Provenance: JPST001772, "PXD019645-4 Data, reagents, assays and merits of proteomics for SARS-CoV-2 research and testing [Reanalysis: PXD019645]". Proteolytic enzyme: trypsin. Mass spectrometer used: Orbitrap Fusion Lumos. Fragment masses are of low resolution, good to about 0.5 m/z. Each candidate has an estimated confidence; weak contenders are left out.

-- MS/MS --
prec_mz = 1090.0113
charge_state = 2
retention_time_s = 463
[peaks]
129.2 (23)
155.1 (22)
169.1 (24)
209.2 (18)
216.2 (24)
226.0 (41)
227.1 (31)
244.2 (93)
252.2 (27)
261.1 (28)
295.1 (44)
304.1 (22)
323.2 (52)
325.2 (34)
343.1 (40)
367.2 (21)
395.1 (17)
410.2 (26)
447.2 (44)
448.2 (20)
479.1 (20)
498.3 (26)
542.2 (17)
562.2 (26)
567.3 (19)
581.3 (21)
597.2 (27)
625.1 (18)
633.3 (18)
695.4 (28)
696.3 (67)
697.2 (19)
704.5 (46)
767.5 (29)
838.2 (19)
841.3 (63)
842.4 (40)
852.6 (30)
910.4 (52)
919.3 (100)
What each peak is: 261.1 [y2 +NK] | 447.2 [y3 +W] | 562.2 [y4 +D] | 633.3 [y5 +A] | 704.5 [y6 +A] | 841.3 [y7 +H] | 919.3 [y20^2+] | 244.2 [b2 +QD] | 343.1 [b3 +V] | 226.0 [b2-18] | 325.2 [b3-18] | 479.1 [b5-18] | 216.2 [a2] | 842.4 [y7 iso1]
Matches: {"QDVPGPASSGAAAASAHAADWNK": "probable, 90%"}
Formula: C92H139N29O33
Intensity explained: 46%
Cleavages seen: 8 of 22
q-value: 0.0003
Precursor neutral mass: 2178.008 Da
Order not shown by the fragments: Q1-D2, P4-A16, N22-K23